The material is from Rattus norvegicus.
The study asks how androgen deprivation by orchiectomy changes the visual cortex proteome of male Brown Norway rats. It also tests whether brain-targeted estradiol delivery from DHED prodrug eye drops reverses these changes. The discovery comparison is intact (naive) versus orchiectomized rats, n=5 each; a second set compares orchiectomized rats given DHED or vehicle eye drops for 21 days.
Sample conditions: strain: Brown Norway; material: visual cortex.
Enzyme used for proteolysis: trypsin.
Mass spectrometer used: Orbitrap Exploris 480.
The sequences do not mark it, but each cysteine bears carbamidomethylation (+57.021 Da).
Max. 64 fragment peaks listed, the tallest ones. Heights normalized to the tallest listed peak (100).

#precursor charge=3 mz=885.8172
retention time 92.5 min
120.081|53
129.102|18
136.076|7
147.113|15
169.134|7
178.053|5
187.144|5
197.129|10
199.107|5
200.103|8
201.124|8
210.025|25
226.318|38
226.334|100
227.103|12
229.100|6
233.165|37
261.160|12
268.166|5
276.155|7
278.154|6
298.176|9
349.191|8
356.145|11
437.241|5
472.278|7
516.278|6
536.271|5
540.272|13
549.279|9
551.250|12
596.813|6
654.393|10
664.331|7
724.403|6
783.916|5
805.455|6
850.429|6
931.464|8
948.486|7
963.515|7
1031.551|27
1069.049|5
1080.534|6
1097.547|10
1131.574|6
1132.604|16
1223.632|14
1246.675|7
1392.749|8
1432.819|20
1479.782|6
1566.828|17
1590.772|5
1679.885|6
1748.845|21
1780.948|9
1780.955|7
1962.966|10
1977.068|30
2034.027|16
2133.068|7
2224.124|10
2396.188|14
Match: VPEPSPATALPYPPLEATGLPSVVPR (0.60)
Assignments: 654.393: y6, 1432.819: y14, 197.129: b2, 850.429: b9, 963.515: b10, 1223.632: b12, 169.134: a2, 298.176: a3, 136.076: immonium Y